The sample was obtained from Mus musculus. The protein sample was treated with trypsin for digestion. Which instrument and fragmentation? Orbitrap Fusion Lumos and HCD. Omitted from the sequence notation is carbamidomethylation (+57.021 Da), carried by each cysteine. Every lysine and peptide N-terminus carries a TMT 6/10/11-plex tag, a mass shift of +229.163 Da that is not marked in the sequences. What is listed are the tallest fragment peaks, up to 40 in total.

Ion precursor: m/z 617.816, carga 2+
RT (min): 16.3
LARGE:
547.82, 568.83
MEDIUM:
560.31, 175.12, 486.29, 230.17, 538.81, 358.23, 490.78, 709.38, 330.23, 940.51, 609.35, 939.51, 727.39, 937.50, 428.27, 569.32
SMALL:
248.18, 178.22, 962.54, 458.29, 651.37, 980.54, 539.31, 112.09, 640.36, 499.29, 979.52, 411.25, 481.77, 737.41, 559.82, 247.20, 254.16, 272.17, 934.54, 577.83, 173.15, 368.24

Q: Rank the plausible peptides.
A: QQPGS[+79.9663]PRR (prob. 99%)

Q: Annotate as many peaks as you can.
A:
568.83	parent-H3PO4(2+)
175.12	y1
486.29	b2
230.17	whole tag
358.23	b1
709.38	b5-H3PO4
330.23	a1
428.27	y3
962.54	b7-H3PO4
458.29	a2
651.37	y6-H3PO4
112.09	immonium R-NH3
640.36	b4
411.25	y3-NH3
481.77	b7-H3PO4(2+)
254.16	int(PR)